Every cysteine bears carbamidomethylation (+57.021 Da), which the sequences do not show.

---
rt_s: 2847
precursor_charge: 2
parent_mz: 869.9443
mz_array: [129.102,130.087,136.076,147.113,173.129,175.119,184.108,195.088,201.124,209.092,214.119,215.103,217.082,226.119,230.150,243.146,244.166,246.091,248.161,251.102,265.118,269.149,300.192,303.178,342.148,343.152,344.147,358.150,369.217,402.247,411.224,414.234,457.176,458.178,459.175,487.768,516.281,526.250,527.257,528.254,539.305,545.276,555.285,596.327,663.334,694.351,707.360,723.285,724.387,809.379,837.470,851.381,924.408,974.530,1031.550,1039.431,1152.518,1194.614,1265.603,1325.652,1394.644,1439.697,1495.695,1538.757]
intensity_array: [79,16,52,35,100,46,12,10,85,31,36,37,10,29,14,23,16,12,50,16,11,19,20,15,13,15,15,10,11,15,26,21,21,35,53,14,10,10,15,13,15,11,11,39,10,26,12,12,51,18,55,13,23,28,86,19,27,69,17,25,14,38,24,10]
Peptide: SIVNMYGHLQGHVQR, 99%
Modifications: none
Molecular formula: C75H119N25O21S
Mass error: +0.4 ppm
Cleavages seen: 13 of 14
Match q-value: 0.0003
Precursor neutral mass: 1737.874 Da
Annotation:
imm. Y 136.076
a2 173.129
y1 175.119
int. GH 195.088
b2 201.124
int. VN 214.119
int. NM 246.091
b3 300.192
y2 303.178
int. YGH 358.150
y3 402.247
b4 414.234
y8^2 487.768
y9^2 516.281
b5-NH3 528.254
y4 539.305
b5 545.276
y5 596.327
y11^2 663.334
y6-NH3 707.360
y6 724.387
y7 837.470
y8 974.530
y9 1031.550
y10 1194.614
y11 1325.652
y12 1439.697
y13 1538.757

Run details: The sample analysed here came from Treponema denticola ATCC 35405. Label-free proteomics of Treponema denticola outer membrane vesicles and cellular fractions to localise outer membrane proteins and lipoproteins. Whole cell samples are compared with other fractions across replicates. Recorded for this sample: strain: ATCC 35405. Enzyme used for proteolysis: trypsin. Mass spectrometer Q Exactive, fragmentation HCD.